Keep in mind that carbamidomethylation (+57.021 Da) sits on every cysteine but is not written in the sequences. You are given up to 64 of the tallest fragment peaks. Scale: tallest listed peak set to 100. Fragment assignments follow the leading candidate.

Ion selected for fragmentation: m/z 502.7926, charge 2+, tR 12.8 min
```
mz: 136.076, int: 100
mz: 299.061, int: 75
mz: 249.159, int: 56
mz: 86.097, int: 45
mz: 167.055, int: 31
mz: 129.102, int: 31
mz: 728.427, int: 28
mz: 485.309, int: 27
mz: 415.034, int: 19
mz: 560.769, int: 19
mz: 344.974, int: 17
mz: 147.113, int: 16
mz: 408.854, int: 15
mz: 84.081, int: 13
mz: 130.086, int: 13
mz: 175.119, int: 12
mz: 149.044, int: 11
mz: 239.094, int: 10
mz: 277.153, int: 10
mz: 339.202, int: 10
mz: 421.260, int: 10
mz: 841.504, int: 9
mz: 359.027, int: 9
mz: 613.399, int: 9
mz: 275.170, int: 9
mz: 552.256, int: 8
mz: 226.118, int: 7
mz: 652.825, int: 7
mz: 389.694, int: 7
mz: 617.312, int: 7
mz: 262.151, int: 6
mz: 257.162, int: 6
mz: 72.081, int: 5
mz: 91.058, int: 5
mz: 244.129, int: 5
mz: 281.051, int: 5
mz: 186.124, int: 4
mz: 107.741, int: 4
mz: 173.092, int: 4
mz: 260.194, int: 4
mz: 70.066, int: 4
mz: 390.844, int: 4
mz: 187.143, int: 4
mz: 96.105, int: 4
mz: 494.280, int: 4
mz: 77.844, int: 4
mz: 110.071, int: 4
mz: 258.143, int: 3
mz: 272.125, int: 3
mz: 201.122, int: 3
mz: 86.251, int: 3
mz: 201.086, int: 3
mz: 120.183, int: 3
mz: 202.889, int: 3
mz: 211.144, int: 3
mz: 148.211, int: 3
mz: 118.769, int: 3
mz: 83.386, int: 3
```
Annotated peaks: 70.066 imm P, 84.081 imm K-NH3, 86.097 imm L/I, 129.102 y1-H2O, 130.086 y1-NH3, 136.076 imm Y, 147.113 y1, 211.144 internal PL, 244.129 internal DK, 249.159 a2, 258.143 y2-NH3, 275.170 y2, 277.153 b2, 339.202 internal PLQ, 421.260 y7 2+, 485.309 y4, 494.280 parent-NH3 2+, 613.399 y5, 728.427 y6, 841.504 y7
Top hit: YLDKPLQK
Certainty: very strong
Elemental formula: C47H77N11O13 | Monoisotopic mass: 1003.5702 Da | Precursor error: +0.4 ppm | Intensity explained: 54% | Source protein: Fatty acid synthase subunit alpha (ASPBRDRAFT_205359, A0A1L9UUG5) | Observed mass: 1003.571 Da | Order taken from the database: P5-L6

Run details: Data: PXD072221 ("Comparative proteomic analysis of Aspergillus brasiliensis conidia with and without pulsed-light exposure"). Sample from Aspergillus brasiliensis CBS 101740. Conditions of this sample: strain: CBS 101740; material: conidia; treatment: pulsed light; dose: 1.24 J/cm2. The digesting enzyme was trypsin. Measured on Q Exactive HF.